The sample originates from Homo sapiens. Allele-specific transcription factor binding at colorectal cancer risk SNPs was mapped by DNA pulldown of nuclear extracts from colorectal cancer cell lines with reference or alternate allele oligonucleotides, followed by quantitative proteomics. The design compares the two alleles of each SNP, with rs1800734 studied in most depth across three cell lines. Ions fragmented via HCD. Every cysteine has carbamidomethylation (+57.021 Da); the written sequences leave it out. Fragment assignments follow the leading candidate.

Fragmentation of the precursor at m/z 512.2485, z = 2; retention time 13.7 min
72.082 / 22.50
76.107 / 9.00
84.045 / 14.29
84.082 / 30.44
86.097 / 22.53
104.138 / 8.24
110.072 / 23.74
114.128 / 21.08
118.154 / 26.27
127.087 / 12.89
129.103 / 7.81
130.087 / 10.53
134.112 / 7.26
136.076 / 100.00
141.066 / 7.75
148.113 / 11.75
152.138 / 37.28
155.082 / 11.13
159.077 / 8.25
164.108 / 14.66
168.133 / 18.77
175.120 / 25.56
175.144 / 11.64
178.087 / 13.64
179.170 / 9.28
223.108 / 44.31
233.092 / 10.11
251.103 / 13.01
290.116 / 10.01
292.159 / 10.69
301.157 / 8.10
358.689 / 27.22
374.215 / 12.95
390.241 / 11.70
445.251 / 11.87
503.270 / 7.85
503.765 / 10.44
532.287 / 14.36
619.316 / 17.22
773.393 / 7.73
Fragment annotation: {"y1 +R": 175.120, "y3 +AQ": 374.215, "y4 +A": 445.251, "y5 +S": 532.287, "y6 +S": 619.316, "y7++ +P": 358.689, "y8 +G": 773.393, "b2 +YS": 251.103, "y6-H2O++": 301.157, "b2-H2O": 233.092, "b3-H2O": 290.116, "a2": 223.108, "GP-CO internal": 127.087, "SA-H2O internal": 141.066, "GP internal": 155.082, "SA internal": 159.077, "imm. Q-NH3": 84.045, "imm. Y": 136.076}
Sequence: YSGPSSAAQR
Posterior probability: 0.99
PTMs: none | Chemical formula: C42H66N14O16 | Monoisotopic mass: 1022.4781 Da | Matched intensity: 51% | Cleavages seen: 7 of 9 | Source protein: Ribosomal RNA-processing protein 8 (RRP8, O43159) | Position in protein: 259-268